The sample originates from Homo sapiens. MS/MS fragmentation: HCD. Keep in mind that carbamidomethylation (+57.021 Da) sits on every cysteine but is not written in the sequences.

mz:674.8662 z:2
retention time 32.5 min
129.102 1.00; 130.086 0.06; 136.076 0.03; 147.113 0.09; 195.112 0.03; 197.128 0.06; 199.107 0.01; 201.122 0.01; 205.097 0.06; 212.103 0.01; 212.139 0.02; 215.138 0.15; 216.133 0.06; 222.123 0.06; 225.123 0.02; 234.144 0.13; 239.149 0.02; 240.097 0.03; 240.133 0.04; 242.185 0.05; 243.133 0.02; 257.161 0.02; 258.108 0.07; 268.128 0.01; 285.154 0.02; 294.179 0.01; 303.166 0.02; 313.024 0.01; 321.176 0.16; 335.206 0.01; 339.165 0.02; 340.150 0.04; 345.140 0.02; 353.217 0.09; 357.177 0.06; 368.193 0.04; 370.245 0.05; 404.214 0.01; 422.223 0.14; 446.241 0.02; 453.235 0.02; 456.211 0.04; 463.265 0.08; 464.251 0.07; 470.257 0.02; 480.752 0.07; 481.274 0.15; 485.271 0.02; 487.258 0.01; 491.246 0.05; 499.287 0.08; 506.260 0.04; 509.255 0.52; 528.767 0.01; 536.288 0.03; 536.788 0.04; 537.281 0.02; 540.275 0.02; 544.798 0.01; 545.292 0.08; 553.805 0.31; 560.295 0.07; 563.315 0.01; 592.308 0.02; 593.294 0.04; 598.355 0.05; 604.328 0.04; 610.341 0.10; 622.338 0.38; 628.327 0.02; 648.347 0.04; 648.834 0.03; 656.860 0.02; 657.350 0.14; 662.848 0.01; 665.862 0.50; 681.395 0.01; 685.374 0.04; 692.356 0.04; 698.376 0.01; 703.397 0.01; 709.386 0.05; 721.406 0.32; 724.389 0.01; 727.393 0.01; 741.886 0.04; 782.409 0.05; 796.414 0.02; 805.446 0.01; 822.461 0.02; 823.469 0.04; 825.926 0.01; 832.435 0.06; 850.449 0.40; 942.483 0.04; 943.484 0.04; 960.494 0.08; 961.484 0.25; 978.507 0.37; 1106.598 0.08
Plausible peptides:
1) ELKQEVISTSSK (99%)
Precursor mass error: -5.0 ppm; Explained intensity: 79%; Bond coverage: 11 of 11; Neutral mass: 1347.718 Da; Order not shown by the fragments: none
Peak identities: 129.102 [y1-H2O], 509.255 [y5], 665.862 [precursor-H2O^2], 850.449 [y8], 622.338 [y6], 978.507 [y9], 721.406 [y7], 553.805 [y10^2], 961.484 [y9-NH3], 321.176 [y3], 215.138 [a2], 481.274 [b4-H2O], 422.223 [y4], 234.144 [y2], 610.341 [y11^2], 353.217 [b3-H2O], 147.113 [y1], 1106.598 [y10], 960.494 [y9-H2O], 545.292 [y10-NH3^2], 499.287 [b4], 480.752 [y9-H2O^2], 258.108 [QE internal], 130.086 [y1-NH3], 216.133 [y2-H2O], 357.177 [QEV internal], 832.435 [y8-H2O], 491.246 [y5-H2O], 709.386 [b6-H2O], 370.245 [LKQ internal], 242.185 [LK internal], 604.328 [y6-H2O], 240.097 [QE-H2O internal], 243.133 [b2], 822.461 [b7-H2O], 257.161 [KQ internal], 303.166 [y3-H2O], 485.271 [KQEV internal], 225.123 [b2-H2O], 470.257 [QEVI internal], 628.327 [b5], 339.165 [QEV-H2O internal], 404.214 [y4-H2O], 703.397 [y7-H2O], 727.393 [b6], 544.798 [y10-H2O^2], 201.122 [IS internal]